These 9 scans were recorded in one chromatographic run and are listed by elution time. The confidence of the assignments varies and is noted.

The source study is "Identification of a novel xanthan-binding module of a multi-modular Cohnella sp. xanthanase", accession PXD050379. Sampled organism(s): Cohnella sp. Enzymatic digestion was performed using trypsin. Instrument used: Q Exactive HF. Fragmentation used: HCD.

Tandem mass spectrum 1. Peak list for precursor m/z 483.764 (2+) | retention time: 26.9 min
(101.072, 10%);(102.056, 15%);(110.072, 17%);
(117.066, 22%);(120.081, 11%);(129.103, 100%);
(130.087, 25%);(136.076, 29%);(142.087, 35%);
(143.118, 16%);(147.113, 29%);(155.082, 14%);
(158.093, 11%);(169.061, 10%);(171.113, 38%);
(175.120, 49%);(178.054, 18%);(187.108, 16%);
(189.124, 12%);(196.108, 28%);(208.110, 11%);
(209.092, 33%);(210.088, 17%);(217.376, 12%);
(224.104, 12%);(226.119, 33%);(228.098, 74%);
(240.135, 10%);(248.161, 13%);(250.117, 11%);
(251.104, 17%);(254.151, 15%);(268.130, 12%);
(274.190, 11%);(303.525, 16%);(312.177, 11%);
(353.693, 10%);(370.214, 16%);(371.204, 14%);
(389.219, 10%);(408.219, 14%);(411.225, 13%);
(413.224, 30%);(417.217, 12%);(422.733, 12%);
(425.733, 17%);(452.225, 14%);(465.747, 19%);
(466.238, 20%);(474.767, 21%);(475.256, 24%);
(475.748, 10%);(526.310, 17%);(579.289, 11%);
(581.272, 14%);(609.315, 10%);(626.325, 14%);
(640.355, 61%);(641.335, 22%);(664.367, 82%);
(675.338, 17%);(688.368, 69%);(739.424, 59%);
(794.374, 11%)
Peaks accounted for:
Imm-Q: 101.07
Imm-H: 110.07
y1-NH3: 158.09
y1: 175.12
b2-H2O: 210.09
b2: 228.10
y2: 312.18
y6(2+): 370.21
y3: 413.22
y7-NH3(2+): 425.73
internal-NLTH: 466.24
y4: 526.31
y5: 640.36
y6: 739.42
Proposed peptide: (ac)-GQVNLTHR - 0.85
Calculated mass: 965.5043 Da | Protein: SDR family NAD(P)-dependent oxidoreductase (KB449_05485, A0ABT6TC39)

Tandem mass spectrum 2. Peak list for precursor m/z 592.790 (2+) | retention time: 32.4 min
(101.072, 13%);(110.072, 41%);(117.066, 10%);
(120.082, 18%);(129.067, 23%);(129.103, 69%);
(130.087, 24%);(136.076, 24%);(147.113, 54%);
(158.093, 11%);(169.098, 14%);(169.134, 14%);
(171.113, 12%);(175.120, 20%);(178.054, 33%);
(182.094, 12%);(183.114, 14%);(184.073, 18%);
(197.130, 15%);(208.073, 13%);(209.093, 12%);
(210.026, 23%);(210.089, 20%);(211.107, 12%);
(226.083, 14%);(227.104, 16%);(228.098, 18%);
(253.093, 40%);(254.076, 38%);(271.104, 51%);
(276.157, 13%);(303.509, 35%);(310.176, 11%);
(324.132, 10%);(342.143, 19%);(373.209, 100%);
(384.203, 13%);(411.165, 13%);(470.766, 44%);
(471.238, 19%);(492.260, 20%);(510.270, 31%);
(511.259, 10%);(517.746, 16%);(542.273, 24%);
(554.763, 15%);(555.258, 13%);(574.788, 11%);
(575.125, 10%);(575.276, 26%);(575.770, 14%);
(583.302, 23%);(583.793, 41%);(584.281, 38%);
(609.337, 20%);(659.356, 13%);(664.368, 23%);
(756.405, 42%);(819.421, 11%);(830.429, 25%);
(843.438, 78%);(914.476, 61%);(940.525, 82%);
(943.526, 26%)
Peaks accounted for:
Imm-H: 110.07
Imm-F: 120.08
a1: 129.07
y1-H2O: 129.10
y1-NH3: 130.09
y1: 147.11
internal-PE-H2O: 209.09
internal-PE: 227.10
b2-H2O: 253.09
b2-NH3: 254.08
b2: 271.10
y2: 276.16
b3-H2O: 324.13
b3: 342.14
y3: 373.21
internal-FVH: 384.20
b4-H2O: 411.17
internal-SFVH: 471.24
y4-H2O: 492.26
y4: 510.27
prec-NH3(2+): 584.28
y5: 609.34
y6: 756.41
y7: 843.44
y8: 914.48
Proposed peptide: (ac)-NNASFVHPEK - 0.80

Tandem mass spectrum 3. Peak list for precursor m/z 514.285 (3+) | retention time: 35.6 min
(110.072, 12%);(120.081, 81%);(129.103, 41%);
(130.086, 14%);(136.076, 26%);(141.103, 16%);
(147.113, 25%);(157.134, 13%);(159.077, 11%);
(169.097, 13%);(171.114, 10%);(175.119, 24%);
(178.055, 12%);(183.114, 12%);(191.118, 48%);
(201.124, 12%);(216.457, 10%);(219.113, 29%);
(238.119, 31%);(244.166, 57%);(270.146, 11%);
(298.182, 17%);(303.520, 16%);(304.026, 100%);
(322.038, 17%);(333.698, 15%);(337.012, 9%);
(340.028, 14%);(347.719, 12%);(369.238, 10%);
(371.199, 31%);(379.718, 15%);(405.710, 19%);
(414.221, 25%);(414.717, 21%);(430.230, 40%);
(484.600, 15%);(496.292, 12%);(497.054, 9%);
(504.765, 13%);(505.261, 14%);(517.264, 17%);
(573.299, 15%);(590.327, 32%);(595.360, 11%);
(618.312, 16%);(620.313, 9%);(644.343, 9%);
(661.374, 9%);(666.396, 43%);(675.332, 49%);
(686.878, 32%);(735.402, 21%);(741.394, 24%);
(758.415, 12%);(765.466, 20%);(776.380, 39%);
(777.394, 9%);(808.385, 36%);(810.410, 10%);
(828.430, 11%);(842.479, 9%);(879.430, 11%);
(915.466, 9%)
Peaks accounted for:
y1-H2O: 129.10
y1-NH3: 130.09
a2: 141.10
y1: 147.11
b2: 169.10
b6(2+): 333.70
y4: 430.23
y5: 517.26
internal-PVRVE(me): 595.36
y6: 618.31
b6: 666.40
y7: 675.33
y13(2+): 686.88
y14(2+): 735.40
b7: 765.47
y8: 776.38
Proposed peptide: APVRVE(me)VTGTSPGEK - 0.50; alternatively APVR(me)VEVTGTSPGEK - 0.35
Protein: Large ribosomal subunit protein bL25 (rplY, A0ABT6TT01)

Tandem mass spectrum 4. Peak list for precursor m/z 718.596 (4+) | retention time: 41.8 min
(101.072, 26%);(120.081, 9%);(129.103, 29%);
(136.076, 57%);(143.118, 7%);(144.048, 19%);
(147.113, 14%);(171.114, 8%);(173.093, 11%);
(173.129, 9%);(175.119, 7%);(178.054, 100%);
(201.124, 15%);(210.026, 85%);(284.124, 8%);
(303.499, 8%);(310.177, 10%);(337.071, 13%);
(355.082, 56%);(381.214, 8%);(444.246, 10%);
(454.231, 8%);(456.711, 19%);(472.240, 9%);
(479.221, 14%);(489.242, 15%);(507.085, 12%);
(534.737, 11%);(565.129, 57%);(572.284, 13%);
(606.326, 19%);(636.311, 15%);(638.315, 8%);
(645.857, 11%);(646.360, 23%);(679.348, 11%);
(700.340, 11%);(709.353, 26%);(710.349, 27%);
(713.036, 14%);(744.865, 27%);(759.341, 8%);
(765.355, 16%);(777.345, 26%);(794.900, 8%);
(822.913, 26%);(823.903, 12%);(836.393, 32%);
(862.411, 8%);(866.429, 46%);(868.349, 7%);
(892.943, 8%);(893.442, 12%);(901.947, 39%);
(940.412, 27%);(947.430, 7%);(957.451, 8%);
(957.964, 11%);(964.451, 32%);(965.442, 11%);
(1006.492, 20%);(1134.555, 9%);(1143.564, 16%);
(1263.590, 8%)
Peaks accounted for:
Imm-Q: 101.07
y1-H2O: 129.10
Imm-Y: 136.08
y1: 147.11
a2: 173.13
b2: 201.12
y2: 310.18
y3: 381.21
b4: 444.25
b9(2+): 534.74
y5: 606.33
b7-H2O: 759.34
b7: 777.35
y17-H2O(2+): 892.94
y17-NH3(2+): 893.44
y17(2+): 901.95
b8: 940.41
prec(3+): 957.45
Proposed peptide: LSDKMDSYQGSGVMTLHTGQQPQAYK picked at isotope +1 - 0.90
Calculated mass: 2869.3375 Da | Protein: Outer membrane lipoprotein carrier protein LolA (KB449_20675, A0ABT6TL09)

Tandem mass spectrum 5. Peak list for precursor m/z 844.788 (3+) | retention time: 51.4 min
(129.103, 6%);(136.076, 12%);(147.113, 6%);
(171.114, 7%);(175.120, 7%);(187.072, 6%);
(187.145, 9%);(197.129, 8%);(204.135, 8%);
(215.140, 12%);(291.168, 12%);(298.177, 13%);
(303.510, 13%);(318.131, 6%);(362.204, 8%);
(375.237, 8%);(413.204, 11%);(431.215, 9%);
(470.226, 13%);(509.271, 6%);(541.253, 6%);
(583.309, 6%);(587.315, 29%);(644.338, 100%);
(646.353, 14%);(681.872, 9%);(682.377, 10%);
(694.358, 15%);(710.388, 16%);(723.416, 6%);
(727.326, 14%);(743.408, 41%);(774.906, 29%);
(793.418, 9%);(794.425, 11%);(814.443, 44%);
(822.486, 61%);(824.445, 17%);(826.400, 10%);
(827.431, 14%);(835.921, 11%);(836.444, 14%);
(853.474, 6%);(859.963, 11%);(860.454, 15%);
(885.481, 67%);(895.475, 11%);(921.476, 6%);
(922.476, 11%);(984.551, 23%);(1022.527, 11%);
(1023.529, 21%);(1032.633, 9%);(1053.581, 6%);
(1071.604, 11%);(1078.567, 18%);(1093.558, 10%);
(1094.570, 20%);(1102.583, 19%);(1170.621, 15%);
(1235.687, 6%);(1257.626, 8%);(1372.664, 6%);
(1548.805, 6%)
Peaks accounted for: no assignments
Proposed peptide: no confident match

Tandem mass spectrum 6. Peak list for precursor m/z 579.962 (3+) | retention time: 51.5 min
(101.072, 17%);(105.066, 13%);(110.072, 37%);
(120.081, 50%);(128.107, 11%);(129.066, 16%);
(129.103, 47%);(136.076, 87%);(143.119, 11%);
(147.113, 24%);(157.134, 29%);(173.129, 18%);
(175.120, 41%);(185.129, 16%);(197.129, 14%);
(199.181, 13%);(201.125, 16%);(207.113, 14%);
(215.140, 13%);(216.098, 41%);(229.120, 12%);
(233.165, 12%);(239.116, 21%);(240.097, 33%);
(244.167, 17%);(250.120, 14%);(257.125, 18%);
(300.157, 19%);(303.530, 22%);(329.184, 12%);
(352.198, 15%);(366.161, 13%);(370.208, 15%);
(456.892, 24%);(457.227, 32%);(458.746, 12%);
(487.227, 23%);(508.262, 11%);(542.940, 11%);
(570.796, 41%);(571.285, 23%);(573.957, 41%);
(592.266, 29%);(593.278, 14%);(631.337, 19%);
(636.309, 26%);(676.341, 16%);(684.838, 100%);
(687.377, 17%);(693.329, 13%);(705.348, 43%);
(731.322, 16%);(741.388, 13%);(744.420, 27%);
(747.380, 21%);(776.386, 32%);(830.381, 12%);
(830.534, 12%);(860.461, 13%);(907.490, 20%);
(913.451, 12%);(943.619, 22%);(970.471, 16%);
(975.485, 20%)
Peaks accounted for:
Imm-Y: 136.08
y1: 175.12
b7(2+): 366.16
internal-ELVD: 457.23
b5: 487.23
prec-NH3(3+): 573.96
y5: 631.34
b7: 731.32
y6: 744.42
b8: 830.38
y7: 907.49
Proposed peptide: RGDSAPM(ox)VYLELVDR picked at isotope +1 - 0.70

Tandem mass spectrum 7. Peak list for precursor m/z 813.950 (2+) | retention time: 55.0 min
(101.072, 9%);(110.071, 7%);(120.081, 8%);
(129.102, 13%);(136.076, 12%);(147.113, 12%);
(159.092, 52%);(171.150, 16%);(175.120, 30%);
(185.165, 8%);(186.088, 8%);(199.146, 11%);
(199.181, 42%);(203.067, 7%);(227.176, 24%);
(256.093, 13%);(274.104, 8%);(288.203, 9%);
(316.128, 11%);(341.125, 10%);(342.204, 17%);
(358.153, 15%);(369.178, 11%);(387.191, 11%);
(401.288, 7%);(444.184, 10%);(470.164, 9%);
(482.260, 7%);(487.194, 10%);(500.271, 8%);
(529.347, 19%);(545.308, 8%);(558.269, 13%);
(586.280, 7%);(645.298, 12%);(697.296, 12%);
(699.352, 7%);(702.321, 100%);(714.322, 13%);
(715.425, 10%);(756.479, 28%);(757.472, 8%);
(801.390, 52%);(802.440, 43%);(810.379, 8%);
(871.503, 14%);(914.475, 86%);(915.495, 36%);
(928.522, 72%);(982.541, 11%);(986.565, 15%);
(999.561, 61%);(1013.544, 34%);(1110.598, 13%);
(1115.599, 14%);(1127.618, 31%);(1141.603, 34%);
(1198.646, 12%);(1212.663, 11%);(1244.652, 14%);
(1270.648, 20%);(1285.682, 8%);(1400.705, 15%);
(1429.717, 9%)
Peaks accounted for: no assignments
Proposed peptide: no confident match

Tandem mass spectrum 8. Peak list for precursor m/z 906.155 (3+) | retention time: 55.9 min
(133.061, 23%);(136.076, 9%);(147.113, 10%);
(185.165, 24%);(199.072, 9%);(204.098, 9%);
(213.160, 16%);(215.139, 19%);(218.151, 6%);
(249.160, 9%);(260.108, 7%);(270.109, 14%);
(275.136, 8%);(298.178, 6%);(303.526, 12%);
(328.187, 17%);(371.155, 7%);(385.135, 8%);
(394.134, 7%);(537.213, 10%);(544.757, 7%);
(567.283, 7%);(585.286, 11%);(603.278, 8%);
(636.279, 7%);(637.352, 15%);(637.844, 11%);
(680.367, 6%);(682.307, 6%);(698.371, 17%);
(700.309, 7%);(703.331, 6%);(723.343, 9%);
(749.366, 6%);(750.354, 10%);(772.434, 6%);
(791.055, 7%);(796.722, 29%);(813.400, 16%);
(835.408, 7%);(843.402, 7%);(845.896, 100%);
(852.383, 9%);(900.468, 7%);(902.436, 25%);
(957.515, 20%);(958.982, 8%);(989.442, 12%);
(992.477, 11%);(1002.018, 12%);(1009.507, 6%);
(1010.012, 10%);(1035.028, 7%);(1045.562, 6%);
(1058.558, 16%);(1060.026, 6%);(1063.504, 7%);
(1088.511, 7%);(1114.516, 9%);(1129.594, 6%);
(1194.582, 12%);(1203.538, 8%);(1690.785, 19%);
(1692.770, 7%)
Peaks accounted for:
y1: 147.11
a2: 215.14
y2: 218.15
y7: 772.43
b8-H2O: 843.40
y9: 957.52
y10: 1058.56
y11: 1129.59
Proposed peptide: EIPSAPHETLLVLDAATGQNALQQAK picked at isotope +1 - 0.60

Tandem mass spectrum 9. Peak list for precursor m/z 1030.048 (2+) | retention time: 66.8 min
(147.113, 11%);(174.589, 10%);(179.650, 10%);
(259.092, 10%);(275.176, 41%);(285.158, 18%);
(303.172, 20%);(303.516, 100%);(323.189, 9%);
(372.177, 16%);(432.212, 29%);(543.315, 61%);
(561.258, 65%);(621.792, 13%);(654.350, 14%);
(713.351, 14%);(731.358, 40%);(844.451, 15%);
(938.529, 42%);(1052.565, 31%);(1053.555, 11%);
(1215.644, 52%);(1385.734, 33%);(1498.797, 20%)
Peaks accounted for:
y1: 147.11
internal-EE: 259.09
a2: 275.18
b2-H2O: 285.16
b2: 303.17
internal-IEE: 372.18
b3: 432.21
y5: 543.32
b4: 561.26
y6-NH3: 654.35
b6-H2O: 713.35
b6: 731.36
b7: 844.45
y9: 938.53
y10: 1052.57
y11: 1215.64
y13: 1385.73
y14: 1498.80
Proposed peptide: (ac)-FIEEIGIYNPVAQPAEVK - 0.85
Calculated mass: 2058.0674 Da | Protein: Small ribosomal subunit protein bS16 (rpsP, A0ABT6THE4)